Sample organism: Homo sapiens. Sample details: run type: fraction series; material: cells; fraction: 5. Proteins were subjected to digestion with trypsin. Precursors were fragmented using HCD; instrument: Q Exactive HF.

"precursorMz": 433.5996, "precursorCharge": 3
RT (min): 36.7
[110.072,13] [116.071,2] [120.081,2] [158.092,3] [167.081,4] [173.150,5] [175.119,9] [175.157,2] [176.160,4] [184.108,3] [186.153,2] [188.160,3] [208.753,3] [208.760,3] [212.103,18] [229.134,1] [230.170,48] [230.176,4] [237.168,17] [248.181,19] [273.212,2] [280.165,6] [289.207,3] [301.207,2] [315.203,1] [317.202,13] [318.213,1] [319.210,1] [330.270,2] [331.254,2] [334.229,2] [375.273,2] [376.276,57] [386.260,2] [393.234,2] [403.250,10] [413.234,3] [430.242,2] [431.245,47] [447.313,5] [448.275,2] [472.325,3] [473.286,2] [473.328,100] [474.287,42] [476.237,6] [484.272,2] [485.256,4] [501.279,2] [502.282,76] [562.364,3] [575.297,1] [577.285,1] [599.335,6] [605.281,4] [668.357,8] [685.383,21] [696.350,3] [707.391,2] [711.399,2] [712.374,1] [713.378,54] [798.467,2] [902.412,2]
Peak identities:
473.328: y(2)
502.282: b(3)
376.276: y(1)
713.378: b(5)
230.170: whole tag
431.245: b(2)
474.287: a(3)
685.383: a(5)
212.103: int. PN
237.168: y(2)²⁺
317.202: b(1)
403.250: a(2)
599.335: b(4)
485.256: b(3)-NH3
184.108: int. PN-CO
413.234: b(2)-H2O
696.350: b(5)-NH3
289.207: a(1)
484.272: b(3)-H2O
Assignment: [TMT6plex]-SNAPNIPK[TMT6plex] 99%
Monoisotopic mass: 1297.7760 Da; Explained intensity: 78%; Bonds covered: 7 of 7; Protein's organism: Homo sapiens